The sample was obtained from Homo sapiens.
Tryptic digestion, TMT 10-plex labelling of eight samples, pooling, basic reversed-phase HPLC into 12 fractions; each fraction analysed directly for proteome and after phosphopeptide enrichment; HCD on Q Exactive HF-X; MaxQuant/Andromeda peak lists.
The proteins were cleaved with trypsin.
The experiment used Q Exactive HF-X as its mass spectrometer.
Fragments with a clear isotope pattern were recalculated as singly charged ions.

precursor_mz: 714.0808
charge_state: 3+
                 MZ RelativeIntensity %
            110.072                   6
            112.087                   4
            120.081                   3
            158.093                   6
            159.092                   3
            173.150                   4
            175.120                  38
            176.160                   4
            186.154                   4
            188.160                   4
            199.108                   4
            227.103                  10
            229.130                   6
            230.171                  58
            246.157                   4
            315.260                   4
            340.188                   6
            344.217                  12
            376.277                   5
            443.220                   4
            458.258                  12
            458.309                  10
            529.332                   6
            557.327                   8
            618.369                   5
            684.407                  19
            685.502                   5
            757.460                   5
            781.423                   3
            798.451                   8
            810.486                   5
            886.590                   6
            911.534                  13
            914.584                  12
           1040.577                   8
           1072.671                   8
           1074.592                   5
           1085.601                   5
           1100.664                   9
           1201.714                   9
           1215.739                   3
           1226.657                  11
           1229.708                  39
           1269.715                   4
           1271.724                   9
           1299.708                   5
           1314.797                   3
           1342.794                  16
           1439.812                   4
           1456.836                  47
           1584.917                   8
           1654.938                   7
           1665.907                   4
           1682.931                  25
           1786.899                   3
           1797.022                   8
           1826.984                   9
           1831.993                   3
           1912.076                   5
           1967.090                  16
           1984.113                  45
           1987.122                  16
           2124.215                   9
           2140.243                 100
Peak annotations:
R-NH3 immonium: 112.087
y1-NH3: 158.093
W immonium: 159.092
y1: 175.120
internal PE-CO: 199.108
internal PE: 227.103
y2-NH3: 229.130
intact tag: 230.171
y2: 246.157
internal PEI: 340.188
b1: 344.217
b2: 458.258
y4: 458.309
a3: 529.332
b3: 557.327
y6: 684.407
internal NVK(+229.16)W: 757.460
y7-NH3: 781.423
y7: 798.451
a4: 886.590
y8: 911.534
b4: 914.584
y9: 1040.577
a5: 1072.671
b5: 1100.664
a6: 1201.714
y10: 1226.657
b6: 1229.708
a7: 1314.797
b7: 1342.794
b8-NH3: 1439.812
b8: 1456.836
a10: 1654.938
b10-NH3: 1665.907
b10: 1682.931
y13: 1797.022
p: 2140.243
Sequences that fit:
  (+229.16)-NNVK(+229.16)WELNPEIVAR	secure
Modifications: a TMT 6/10/11-plex tag on the N-terminus and a TMT 6/10/11-plex tag on K4; Chemical formula: C91[13C]8H160N24[15N]2O26; Precursor mass error: -0.0 ppm; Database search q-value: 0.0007; From protein: Large ribosomal subunit protein bL9m (MRPL9, Q9BYD2); Taxon: Homo sapiens; Precursor neutral mass: 2139.221 Da